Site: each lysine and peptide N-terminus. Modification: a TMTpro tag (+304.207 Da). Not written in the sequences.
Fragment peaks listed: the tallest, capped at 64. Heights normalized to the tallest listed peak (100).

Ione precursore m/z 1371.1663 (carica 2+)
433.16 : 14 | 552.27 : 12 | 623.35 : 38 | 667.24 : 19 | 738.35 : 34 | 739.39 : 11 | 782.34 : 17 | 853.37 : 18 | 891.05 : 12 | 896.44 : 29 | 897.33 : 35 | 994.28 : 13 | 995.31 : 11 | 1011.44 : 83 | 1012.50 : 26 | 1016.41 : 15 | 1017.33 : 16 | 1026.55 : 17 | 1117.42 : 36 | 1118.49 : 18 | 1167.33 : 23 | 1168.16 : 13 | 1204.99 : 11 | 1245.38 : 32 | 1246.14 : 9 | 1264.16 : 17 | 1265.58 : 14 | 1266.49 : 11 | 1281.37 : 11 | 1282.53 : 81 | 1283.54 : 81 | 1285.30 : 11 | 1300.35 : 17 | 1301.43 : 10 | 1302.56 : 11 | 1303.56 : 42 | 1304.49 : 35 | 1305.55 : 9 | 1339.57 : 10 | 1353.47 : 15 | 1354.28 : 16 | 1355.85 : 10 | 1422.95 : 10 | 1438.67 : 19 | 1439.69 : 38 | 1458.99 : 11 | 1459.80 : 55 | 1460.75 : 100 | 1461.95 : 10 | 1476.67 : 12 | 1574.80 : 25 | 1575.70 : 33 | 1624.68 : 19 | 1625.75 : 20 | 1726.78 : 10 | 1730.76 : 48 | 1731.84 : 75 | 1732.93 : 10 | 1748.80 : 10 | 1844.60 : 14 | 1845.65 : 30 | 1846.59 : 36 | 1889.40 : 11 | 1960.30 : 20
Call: QYANDN[Deamidated]GVDGVWTYDDATK
Reliability: leaning, 80%
Competing matches: QYAN[Deamidated]DNGVDGVWTYDDATK - doubtful, 15%
The peaks do not settle the modification site.
Species: Streptococcus sp.
Neutral mass: 2740.318 Da
Annotated peaks (best match): {"433.16": "b1", "552.27": "y2", "623.35": "y3", "667.24": "b3", "738.35": "y4", "739.39": "y4 13C", "853.37": "y5", "896.44": "b5", "994.28": "b6-NH3", "1011.44": "b6", "1012.50": "b6 13C", "1016.41": "y6", "1117.42": "y7", "1118.49": "y7 13C", "1167.33": "b8", "1168.16": "b8 13C", "1265.58": "b9-NH3", "1266.49": "b9-NH3 13C", "1282.53": "b9", "1283.54": "b9 13C", "1303.56": "y8", "1304.49": "y8 13C", "1339.57": "b10", "1438.67": "b11", "1459.80": "y10", "1574.80": "y11", "1624.68": "b12", "1625.75": "b12 13C", "1730.76": "y13", "1845.65": "y14", "1846.59": "y14 13C"}

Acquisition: Biological source: Mus musculus. Recorded for this sample: strain: E14 embryonic stem cells, DPY30-mAID; material: cells; extract: immunoprecipitate; mixed conditions: vehicle (DMSO) 0 h and auxin 8 h; anti-RNA polymerase II and IgG control pull-downs. Cleavage enzyme: trypsin. Spectra from Orbitrap Fusion Lumos, fragmentation method CID. The fragment scans are low resolution (about ±0.5 m/z).